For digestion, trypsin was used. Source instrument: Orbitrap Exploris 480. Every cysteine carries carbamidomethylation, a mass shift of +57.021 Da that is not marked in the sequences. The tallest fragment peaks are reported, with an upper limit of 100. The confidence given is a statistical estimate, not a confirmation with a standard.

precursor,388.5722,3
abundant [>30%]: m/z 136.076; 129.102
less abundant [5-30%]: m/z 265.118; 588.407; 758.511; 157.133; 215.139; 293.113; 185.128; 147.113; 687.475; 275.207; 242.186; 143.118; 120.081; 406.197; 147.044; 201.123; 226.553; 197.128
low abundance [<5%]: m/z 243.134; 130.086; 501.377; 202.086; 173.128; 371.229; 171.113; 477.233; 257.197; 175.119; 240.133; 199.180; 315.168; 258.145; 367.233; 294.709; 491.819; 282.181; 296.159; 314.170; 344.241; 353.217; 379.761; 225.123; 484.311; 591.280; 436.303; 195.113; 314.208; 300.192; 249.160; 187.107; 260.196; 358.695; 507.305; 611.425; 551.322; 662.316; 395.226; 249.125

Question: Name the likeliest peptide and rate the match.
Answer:
1. YQ[+0.9840]LAVSLLKK (almost certain)

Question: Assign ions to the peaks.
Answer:
129.102: y_1-H2O
130.086: y_1-NH3
136.076: imm(Y)
143.118: internal AV-CO
147.113: y_1
157.133: internal LA-CO
171.113: internal AV
173.128: internal SL-CO
185.128: internal LA
187.107: internal VS
201.123: internal SL
215.139: internal Q[+0.9840]L-CO
240.133: internal AVS-H2O
242.186: internal LK
243.134: internal Q[+0.9840]L
257.197: y_2-H2O
258.145: internal AVS
265.118: a_2
275.207: y_2
282.181: internal VSL-H2O
293.113: b_2
294.709: y_5++
300.192: internal VSL
314.170: internal Q[+0.9840]LA
314.208: internal SLL
344.241: y_6++
371.229: internal LAVS
379.761: y_7++
406.197: b_3
436.303: y_8++
477.233: b_4
491.819: y_9-H2O++
501.377: y_4
588.407: y_5
687.475: y_6
758.511: y_7

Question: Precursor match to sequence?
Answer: That is an error of -1.2 ppm, since the calculated m/z is 388.5727.

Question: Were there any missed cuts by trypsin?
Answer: 1, namely after K9.